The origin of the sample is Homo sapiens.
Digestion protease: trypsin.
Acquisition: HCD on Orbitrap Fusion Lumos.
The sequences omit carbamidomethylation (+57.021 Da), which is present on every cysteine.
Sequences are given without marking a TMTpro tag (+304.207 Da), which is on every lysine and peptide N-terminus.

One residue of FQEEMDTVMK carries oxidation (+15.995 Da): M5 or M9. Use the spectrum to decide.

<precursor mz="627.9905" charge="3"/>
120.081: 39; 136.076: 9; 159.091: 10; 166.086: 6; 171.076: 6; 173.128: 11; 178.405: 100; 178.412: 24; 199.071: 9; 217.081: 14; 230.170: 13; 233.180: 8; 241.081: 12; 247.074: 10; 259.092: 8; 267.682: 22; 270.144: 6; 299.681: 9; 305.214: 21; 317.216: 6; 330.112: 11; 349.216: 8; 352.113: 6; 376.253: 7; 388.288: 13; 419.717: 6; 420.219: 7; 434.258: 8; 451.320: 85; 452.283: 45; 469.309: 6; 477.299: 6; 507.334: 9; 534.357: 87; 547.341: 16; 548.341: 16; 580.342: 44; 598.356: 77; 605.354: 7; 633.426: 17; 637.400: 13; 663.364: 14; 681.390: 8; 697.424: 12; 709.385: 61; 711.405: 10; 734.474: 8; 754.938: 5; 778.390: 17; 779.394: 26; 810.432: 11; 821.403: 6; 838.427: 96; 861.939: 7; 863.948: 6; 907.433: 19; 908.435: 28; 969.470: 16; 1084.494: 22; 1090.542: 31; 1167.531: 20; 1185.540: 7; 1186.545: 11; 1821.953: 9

With the modification at M9, the peptide reads FQEEMDTVM(ox)K. y(2) at 598.356, b(5) at 969.470 and b(6) at 1084.494 can be explained by M9 but not by M5.

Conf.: very strong
Identified fragments: [(451.320, "y(1)"), (598.356, "y(2)"), (299.681, "y(2)^2"), (697.424, "y(3)"), (349.216, "y(3)^2"), (452.283, "b(1)"), (580.342, "b(2)"), (709.385, "b(3)"), (838.427, "b(4)"), (969.470, "b(5)"), (1084.494, "b(6)"), (1185.540, "b(7)"), (534.357, "y(2)-CH4SO"), (267.682, "y(2)-CH4SO^2"), (633.426, "y(3)-CH4SO"), (317.216, "y(3)-CH4SO^2"), (734.474, "y(4)-CH4SO"), (821.403, "b(4)-NH3"), (1167.531, "b(7)-H2O"), (681.390, "a(3)"), (810.432, "a(4)"), (199.071, "internal DT-H2O"), (217.081, "internal DT"), (241.081, "internal EE-H2O"), (247.074, "internal MD"), (259.092, "internal EE"), (120.081, "Imm-F"), (305.214, "intact tag")]